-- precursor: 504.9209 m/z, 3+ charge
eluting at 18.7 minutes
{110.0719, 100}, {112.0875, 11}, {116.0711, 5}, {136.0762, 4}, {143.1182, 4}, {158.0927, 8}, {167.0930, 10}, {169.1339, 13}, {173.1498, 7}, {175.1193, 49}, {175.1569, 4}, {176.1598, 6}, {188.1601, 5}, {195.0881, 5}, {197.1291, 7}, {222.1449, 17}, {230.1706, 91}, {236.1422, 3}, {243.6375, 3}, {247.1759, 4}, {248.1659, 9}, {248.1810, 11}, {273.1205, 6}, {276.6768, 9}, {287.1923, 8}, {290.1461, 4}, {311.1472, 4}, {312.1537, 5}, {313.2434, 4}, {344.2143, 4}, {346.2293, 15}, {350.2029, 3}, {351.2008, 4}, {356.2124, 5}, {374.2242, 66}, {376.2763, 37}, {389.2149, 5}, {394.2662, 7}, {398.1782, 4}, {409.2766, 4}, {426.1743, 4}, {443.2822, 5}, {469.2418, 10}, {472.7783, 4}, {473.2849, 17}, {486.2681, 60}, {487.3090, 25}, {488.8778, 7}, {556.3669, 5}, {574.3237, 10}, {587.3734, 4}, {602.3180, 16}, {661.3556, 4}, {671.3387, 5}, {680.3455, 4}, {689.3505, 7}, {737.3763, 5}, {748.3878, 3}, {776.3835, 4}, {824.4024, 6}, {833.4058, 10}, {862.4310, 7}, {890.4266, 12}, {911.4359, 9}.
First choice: (tmt)-GSPMSSGGHPVDR (confidence 99%)
Modifications: a TMT 6/10/11-plex tag on the N-terminus; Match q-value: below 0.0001; Residues the ladder does not order: P3-M4
What each peak is: 110.07 = H immonium | 230.17 = whole tag | 374.22 = b2 | 486.27 = y4 | 175.12 = y1 | 602.32 = b4 | 346.23 = a2 | 169.13 = internal PV-CO | 890.43 = b8 | 112.09 = R-NH3 immonium | 833.41 = b7 | 574.32 = a4 | 469.24 = y4-NH3 | 167.09 = internal GH-CO | 911.44 = y9 | 287.19 = b1 | 158.09 = y1-NH3 | 862.43 = a8 | 197.13 = internal PV | 689.35 = b5 | 824.40 = y8 | 273.12 = y2-NH3 | 389.21 = y3 | 195.09 = internal GH | 312.15 = internal PVD | 443.28 = a3 | 737.38 = y7 | 671.34 = b5-H2O | 356.21 = b2-H2O | 661.36 = a5 | 776.38 = b6 | 290.15 = y2 | 680.35 = y6 | 748.39 = a6 | 243.64 = y4++

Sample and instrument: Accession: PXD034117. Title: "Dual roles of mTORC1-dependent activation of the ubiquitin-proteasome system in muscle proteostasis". Sample from Mus musculus. The sample: material: skeletal muscle. The protease here was trypsin. MS instrument: Q Exactive HF.